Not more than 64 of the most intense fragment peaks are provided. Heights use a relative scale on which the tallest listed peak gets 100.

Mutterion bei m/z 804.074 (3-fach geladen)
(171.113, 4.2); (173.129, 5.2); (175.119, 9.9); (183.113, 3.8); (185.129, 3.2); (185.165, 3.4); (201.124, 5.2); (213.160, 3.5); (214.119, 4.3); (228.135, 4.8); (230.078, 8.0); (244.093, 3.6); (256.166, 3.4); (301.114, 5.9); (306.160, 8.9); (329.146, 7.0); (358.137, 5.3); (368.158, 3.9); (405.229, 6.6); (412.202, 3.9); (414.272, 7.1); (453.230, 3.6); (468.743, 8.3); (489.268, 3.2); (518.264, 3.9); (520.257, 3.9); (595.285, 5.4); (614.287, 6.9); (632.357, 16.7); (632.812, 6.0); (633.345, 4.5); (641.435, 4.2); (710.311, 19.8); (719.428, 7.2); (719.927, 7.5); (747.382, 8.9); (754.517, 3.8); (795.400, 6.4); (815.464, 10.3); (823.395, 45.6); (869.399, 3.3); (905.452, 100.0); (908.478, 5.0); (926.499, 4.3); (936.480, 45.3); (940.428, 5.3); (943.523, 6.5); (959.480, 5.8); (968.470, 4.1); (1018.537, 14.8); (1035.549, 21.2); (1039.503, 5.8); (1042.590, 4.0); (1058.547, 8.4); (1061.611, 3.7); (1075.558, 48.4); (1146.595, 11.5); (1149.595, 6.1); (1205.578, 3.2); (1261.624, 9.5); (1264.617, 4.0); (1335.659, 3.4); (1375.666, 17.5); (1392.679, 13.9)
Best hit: TEHGGLDILVNN[Deamidated]AGITGDNLVMR, 0.98
Formula: C101H168N30O36S
Monoisotopic mass: 2409.1958 Da
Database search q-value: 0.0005
From protein: 3-oxoacyl-[acyl-carrier-protein] reductase (fabG, A0A6L9JFR1)
Protein positions: 75-97
Taxon: Photorhabdus laumondii
Fragment assignments: 171.113 = internal GL; 175.119 = y1; 185.165 = internal LV-28; 213.160 = internal LV; 214.119 = internal VN; 228.135 = internal NL; 230.078 = internal NN[Deamidated]; 244.093 = internal N[Deamidated]AG; 301.114 = internal NN[Deamidated]A; 306.160 = y2; 329.146 = internal VNN[Deamidated]; 358.137 = internal NN[Deamidated]AG; 368.158 = b3; 405.229 = y3; 412.202 = b8^2+; 453.230 = y8^2+; 468.743 = b9^2+; 595.285 = b6; 632.357 = y5; 632.812 = b12^2+; 710.311 = b7; 747.382 = y6; 795.400 = b16-17^2+; 823.395 = b8; 905.452 = y8; 908.478 = a9; 936.480 = b9; 1018.537 = y9; 1035.549 = b10; 1075.558 = y10; 1146.595 = y11; 1149.595 = b11; 1261.624 = y12; 1264.617 = b12; 1335.659 = b13; 1375.666 = y13; 1392.679 = b14

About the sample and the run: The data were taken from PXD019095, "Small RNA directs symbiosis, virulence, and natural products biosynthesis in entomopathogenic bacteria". The specimen is from Photorhabdus laumondii. enzyme=trypsin. Measured on Q Exactive.